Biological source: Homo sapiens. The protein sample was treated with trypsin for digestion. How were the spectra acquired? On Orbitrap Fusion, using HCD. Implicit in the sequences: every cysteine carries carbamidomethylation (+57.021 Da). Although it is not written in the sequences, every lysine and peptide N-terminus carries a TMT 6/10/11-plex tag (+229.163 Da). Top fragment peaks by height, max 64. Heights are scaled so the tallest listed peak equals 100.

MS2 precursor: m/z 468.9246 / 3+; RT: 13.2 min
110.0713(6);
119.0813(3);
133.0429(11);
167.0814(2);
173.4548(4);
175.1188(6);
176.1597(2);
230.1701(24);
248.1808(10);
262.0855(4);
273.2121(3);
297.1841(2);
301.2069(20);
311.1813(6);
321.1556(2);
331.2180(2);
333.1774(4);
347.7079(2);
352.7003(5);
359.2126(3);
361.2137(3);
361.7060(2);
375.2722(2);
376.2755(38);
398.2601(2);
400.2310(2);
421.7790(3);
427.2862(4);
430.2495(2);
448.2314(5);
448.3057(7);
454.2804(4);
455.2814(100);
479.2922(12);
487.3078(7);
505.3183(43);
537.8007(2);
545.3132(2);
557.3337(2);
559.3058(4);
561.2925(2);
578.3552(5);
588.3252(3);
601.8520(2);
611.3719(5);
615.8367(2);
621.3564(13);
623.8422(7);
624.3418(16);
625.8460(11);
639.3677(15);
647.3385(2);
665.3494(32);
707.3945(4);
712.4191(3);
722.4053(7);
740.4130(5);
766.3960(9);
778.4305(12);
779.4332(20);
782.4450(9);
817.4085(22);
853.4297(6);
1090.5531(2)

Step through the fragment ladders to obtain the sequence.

The neutral mass calculated from the precursor m/z 468.9246 and charge 3+ is 1403.752 Da.

y-ion series, C-terminus onward, starting at 19.018 (water plus a proton):
y1 376.2755: +357.2577 = K(+229.16)
y2 505.3183: +129.0428 = tentatively E
y3 665.3494: +160.0311 = C(+57.02)
y4 766.3960: +101.0466 = T
y5 853.4297: +87.0337 = S
Last y ion to MH+: 551.33 = an open gap

From the N-terminus, the b series, with one proton (1.007) as its origin:
b1 301.2069: +300.1996 = A with the terminal +229.16
b2 398.2601: +97.0532 = P
b3 455.2814: +57.0213 = G
b5 639.3677: +184.0863 = a gap, perhaps P + S
b6 740.4130: +101.0453 = T
From the last b ion to the whole peptide (MH+, less water): 646.34 = an open gap

Across the two ladders, b 455.2814 to the complement of y 853.4297: 97.06 = P

Sequence with mass gaps: APGPSTC(129.0428 Da)K.

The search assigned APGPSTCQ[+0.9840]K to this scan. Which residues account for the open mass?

129.0428: Q[+0.9840], 129.043 by calculation
The whole peptide comes to 1403.748 Da, against 1403.752 measured.

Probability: 99%
Peak labels:
133.0429 → imm. C(cam)
230.1701 → intact tag
262.0855 → int. TC
273.2121 → a1
301.2069 → b1
333.1774 → y3 2+
376.2755 → y1
398.2601 → b2
427.2862 → a3
455.2814 → b3
487.3078 → y2-H2O
505.3183 → y2
611.3719 → a5
621.3564 → b5-H2O
639.3677 → b5
647.3385 → y3-H2O
665.3494 → y3
712.4191 → a6
722.4053 → b6-H2O
740.4130 → b6
766.3960 → y4
853.4297 → y5